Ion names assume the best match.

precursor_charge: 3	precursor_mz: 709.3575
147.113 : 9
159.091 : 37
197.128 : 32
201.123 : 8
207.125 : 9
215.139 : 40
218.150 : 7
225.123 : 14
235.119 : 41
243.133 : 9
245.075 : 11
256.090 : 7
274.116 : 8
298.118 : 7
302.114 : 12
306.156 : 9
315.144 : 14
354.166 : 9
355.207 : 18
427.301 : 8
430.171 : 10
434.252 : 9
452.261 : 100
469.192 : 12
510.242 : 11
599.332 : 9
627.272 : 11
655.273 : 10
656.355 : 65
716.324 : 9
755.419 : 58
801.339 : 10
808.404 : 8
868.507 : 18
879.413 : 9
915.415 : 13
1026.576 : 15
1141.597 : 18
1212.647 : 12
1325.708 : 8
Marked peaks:
y_1	147.113
y_2	218.150
y_3	355.207
y_4	452.261
y_5	599.332
y_6	656.355
y_7	755.419
y_8	868.507
y_10	1026.576
b_2	243.133
b_6	801.339
y_2-NH3	201.123
y_4-H2O	434.252
b_2-H2O	225.123
b_3-H2O	354.166
b_4-H2O	469.192
b_5-H2O	655.273
a_2	215.139
PH-CO internal	207.125
PH internal	235.119
ED internal	245.075
DW-CO internal	274.116
DW internal	302.114
PHA internal	306.156
WQ internal	315.144
DWQ internal	430.171
Imm-W	159.091
Suggested sequence: ELEDWQIANGTIVGFPHAK via the M+1 peak
Conf.: highly likely, 90%
Modified residues: none
Molecular formula: C97H145N25O29
Observed mass: 2125.051 Da (M+1 peak)
Residues whose order the peaks leave open: E1-L2, E3-Q6, I7-N9, G10-T11

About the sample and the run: Sample species: Schistosoma mansoni. Sample conditions: material: male head; time: adult, 45 days after mouse infection; sex: male. Enzymatic digestion was performed using trypsin.